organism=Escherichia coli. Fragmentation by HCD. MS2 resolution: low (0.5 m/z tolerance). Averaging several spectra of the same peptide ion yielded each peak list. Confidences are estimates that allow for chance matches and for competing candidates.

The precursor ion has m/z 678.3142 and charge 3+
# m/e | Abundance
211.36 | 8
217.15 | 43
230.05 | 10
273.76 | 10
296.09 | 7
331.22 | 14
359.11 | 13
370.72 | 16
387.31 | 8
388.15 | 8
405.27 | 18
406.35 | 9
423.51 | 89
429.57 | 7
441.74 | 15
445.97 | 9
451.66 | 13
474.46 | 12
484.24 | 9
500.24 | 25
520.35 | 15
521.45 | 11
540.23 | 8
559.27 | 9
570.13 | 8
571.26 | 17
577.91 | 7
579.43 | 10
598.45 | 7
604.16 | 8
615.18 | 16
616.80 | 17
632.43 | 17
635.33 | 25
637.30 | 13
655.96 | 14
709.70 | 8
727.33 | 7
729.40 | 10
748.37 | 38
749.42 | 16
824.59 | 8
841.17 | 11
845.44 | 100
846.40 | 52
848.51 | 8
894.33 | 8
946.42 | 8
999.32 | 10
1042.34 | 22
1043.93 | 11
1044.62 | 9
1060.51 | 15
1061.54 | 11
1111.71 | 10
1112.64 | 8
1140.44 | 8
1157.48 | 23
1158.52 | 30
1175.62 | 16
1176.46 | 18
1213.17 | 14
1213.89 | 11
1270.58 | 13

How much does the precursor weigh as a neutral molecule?
First m/z − 1.00728, then × 3: 2031.921 Da.

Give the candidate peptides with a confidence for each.
  DENSWLIDGGTPIDDVMR - 0.99

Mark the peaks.
217.15 a2; 331.22 a3; 359.11 b3; 405.27 y3; 423.51 y7(2+); 520.35 y4; 579.43 y11-H2O(2+); 635.33 y5; 727.33 b6-H2O; 748.37 y6; 749.42 y6+i; 845.44 y7; 846.40 y7+i; 946.42 y8; 1060.51 y10; 1061.54 y10+i; 1158.52 y11-NH3; 1175.62 y11

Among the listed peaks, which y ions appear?
y3, y4, y5, y6, y7, y8, y10 and y11.